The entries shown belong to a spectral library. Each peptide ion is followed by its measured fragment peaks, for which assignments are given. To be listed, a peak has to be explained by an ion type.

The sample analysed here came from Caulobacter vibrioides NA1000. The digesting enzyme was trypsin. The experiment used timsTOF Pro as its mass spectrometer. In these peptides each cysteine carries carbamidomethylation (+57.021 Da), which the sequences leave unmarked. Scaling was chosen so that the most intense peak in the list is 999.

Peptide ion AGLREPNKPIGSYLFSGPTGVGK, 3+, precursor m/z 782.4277
527.290 15 b5
538.812 34 b10 2+
692.379 13 b13 2+
702.373 17 y8
738.382 16 b7
748.922 11 b14 2+
776.759 11 precursor-NH3 3+
849.445 26 y9
865.965 11 b16 2+
1220.674 23 b12
1479.792 27 y15
2043.075 19 b20
2142.122 26 b21
2345.265 999 precursor
Chance of being right: 0.99